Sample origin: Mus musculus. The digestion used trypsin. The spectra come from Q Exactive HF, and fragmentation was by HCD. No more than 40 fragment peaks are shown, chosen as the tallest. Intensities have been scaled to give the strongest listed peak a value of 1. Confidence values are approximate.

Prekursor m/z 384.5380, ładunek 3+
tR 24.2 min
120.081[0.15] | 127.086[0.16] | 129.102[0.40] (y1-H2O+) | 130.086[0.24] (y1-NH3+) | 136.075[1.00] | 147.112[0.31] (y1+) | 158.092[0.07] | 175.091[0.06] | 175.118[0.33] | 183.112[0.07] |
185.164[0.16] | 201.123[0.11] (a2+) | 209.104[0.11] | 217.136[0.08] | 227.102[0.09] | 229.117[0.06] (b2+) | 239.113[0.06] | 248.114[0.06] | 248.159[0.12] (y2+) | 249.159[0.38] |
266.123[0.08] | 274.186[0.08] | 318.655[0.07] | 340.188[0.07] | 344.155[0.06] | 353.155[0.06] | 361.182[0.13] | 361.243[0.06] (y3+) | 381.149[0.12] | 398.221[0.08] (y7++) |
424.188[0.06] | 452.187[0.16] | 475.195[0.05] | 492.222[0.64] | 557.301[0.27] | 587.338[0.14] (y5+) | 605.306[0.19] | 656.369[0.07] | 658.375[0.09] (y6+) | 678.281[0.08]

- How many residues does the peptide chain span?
  11 amino acid residues.

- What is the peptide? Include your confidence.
  1. LDGAHAPELTK - 99%

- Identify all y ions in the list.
  y1, y2, y3, y5, y6 and y7.

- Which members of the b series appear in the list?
  b2.

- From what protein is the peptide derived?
  Glutaredoxin-3 (Glrx3, Q9CQM9), residues 102 to 112.

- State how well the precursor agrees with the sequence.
  The theoretical value, m/z 384.5400, yields a relative error of -5.3 ppm.